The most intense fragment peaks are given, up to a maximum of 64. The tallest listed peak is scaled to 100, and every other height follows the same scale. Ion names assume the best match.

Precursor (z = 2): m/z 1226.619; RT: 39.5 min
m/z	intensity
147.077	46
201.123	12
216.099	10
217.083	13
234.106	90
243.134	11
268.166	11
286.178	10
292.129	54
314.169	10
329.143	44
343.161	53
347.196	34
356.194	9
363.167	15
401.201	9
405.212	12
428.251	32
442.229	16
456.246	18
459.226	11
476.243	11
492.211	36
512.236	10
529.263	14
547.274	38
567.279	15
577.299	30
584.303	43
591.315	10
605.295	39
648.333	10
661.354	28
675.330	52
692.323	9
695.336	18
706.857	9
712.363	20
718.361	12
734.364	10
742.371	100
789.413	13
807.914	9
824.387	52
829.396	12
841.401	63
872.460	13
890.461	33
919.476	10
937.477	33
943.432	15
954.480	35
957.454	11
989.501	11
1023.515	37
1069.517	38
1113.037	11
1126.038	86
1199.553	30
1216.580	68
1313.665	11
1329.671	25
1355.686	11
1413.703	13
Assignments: y1 = 147.08, y2 = 234.11, y3 = 347.20, y4 = 476.24, y5 = 547.27, y6 = 675.33, b3 = 343.16, b4 = 456.25, b5 = 584.30, b6 = 712.36, b7 = 841.40, b8 = 954.48, b9 = 1069.52, b10 = 1216.58, b11 = 1329.67, y2-H2O = 216.10, y2-NH3 = 217.08, y5-H2O = 529.26, b5-NH3 = 567.28, b6-NH3 = 695.34, b7-NH3 = 824.39, b8-NH3 = 937.48, b10-NH3 = 1199.55, b12-NH3 = 1413.70, a2 = 201.12, a4 = 428.25, int EI = 243.13, int LTA-H2O = 268.17, int LTA = 286.18, int YQ = 292.13, int AEL = 314.17, int QAE = 329.14, int NLQ = 356.19, int YQA = 363.17, int AELS = 401.20, int LYQ = 405.21, int QAEL = 442.23, int YQAE = 492.21
Ranked matches:
  LDNLQQEIDFLTALYQAELSQ (99%)
Modified residues: none | Formula: C109H170N26O38 | Share of listed intensity explained: 66% | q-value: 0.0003 | From protein: Keratin, type II cytoskeletal 1 (KRT1, P04264) | Protein positions: 305-325 | Species: Homo sapiens | Measured neutral mass: 2451.223 Da | Peptide ends: one end was not made by the enzyme | Residues whose order the peaks leave open: L1-N3, T12-Y15

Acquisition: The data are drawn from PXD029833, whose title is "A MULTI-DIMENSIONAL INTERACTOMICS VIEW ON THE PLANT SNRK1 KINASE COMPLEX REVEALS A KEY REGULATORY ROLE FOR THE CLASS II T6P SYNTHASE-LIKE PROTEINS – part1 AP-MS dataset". Material from Arabidopsis thaliana was analysed. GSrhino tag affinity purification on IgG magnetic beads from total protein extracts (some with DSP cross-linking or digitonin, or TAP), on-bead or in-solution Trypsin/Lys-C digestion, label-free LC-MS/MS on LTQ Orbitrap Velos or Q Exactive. Protein cleavage by trypsin.